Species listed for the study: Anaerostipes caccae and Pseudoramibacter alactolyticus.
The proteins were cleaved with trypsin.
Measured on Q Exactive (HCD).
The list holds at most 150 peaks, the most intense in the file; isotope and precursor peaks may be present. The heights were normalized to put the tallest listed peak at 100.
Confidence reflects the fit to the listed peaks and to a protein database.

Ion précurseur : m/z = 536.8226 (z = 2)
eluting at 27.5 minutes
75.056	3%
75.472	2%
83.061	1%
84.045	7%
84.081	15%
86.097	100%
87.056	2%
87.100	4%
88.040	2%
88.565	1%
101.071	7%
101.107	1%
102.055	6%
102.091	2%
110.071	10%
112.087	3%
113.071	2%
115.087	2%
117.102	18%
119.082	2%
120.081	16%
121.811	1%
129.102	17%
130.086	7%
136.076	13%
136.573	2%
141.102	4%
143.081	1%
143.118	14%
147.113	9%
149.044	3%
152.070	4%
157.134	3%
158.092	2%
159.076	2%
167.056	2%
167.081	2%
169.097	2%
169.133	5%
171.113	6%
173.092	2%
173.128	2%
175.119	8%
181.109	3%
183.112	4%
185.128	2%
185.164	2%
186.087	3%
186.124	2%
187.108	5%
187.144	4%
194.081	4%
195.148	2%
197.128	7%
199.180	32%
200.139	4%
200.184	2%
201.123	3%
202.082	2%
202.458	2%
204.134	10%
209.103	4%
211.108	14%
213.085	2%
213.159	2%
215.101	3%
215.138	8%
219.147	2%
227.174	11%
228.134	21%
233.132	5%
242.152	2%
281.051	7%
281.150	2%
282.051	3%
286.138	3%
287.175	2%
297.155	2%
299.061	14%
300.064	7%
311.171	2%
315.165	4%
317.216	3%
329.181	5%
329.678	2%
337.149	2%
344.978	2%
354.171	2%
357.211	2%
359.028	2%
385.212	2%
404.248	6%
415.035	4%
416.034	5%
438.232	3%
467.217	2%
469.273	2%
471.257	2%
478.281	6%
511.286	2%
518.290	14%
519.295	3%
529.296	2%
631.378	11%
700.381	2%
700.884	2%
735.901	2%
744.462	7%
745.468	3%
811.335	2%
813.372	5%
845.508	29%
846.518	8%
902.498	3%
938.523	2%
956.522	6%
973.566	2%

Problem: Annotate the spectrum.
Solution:
mz,ion
84.045,immonium Q-NH3
84.081,immonium K-NH3
86.097,immonium L/I
87.056,immonium N
87.100,immonium L/I 13C
101.071,immonium Q
101.107,immonium K
129.102,y1-H2O
130.086,y1-NH3
143.118,internal LG-CO
147.113,y1
171.113,internal LG
173.128,internal SL-CO
183.112,internal SL-H2O
186.124,y2-H2O
187.108,y2-NH3
187.144,internal TL-CO
197.128,internal TL-H2O
199.180,internal LI-CO
200.139,a2
200.184,internal LI-CO 13C
201.123,internal SL
202.082,internal NS
204.134,y2
211.108,b2-NH3
215.138,internal TL
227.174,internal LI
228.134,b2
297.155,internal INS-H2O
311.171,b3-H2O
315.165,internal INS
317.216,y3
329.181,b3
404.248,y4
478.281,y9-H2O++
518.290,y5
519.295,y5 13C
631.378,y6
744.462,y7
745.468,y7 13C
845.508,y8
846.518,y8 13C
973.566,y9

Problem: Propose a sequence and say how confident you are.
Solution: VQTLINSLGK
Certainty: 0.99
Next best: n/a

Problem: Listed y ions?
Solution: y1, y2, y3, y4, y5, y6, y7, y8 and y9.

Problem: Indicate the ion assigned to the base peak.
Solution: m/z: 86.097 | Ion: immonium L/I | Description: the immonium ion of leucine or isoleucine